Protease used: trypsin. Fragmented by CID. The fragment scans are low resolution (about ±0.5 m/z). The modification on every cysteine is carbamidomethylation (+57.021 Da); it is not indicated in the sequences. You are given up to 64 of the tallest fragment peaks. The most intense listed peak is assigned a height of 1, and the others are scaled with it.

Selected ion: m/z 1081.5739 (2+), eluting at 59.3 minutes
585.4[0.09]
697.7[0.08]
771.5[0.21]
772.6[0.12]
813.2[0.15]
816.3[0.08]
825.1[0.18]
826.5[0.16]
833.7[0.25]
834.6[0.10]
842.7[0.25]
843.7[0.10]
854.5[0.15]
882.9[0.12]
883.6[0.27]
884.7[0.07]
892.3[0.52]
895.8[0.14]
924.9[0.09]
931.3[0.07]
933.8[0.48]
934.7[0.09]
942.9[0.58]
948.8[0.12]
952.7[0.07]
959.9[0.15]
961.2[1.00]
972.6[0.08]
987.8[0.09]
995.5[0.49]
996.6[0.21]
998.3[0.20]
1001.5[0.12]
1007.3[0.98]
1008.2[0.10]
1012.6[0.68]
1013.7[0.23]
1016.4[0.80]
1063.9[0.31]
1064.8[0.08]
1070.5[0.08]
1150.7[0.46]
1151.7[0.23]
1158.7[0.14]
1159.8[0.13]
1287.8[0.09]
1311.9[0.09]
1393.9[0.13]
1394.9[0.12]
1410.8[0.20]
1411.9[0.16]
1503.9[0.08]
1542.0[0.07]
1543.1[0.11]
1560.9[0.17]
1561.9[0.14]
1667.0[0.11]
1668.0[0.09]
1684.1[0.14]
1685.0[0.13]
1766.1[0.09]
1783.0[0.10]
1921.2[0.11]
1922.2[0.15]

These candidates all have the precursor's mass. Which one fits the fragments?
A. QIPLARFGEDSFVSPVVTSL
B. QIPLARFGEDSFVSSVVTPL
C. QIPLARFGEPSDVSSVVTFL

Option C: QIPLARFGEPSDVSSVVTFL.

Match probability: 0.99
Assigned peaks: 1150.7 [y11]; 1921.2 [y18]; 961.2 [y18^2]; 826.5 [b7]; 883.6 [b8]; 1012.6 [b9]; 1410.8 [b13]; 842.7 [b16^2]; 1783.0 [b17]; 892.3 [b17^2]; 942.9 [b18^2]; 1016.4 [b19^2]; 995.5 [b9-17]; 1393.9 [b13-17]; 1667.0 [b16-17]; 884.7 [b8+i]; 996.6 [b9-17+i]; 1013.7 [b9+i]; 1151.7 [y11+i]; 1394.9 [b13-17+i]; 1411.9 [b13+i]; 1668.0 [b16-17+i]; 1922.2 [y18+i]